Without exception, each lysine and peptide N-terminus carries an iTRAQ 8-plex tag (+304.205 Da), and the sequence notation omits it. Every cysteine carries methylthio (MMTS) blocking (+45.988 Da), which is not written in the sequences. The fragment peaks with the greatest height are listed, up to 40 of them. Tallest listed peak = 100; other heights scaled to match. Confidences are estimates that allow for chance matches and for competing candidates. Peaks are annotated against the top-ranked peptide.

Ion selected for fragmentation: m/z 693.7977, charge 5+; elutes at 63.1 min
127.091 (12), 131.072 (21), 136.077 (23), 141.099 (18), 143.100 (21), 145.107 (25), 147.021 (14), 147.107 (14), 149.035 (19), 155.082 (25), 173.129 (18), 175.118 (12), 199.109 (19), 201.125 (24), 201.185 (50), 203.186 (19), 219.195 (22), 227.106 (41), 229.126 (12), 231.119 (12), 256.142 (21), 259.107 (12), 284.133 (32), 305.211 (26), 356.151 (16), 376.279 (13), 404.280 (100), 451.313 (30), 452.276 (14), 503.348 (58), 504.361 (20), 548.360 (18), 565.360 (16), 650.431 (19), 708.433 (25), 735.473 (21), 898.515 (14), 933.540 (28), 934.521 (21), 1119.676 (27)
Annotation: 451.313 -> y1+, 1119.676 -> y8+, 404.280 -> b1+, 503.348 -> b2+, 650.431 -> b3+, 933.540 -> b6+, 708.433 -> y11-NH3++, 376.279 -> a1+, 305.211 -> intact tag
Peptide matches:
#1 VVFGPELVSLGPEEQFTVLSLSAGRPK | 60%
Neutral mass: 3463.952 Da

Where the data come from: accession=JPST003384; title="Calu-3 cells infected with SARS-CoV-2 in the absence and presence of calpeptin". Species of origin: Homo sapiens. The peptides come from proteins digested with trypsin. MS used: TripleTOF 5600.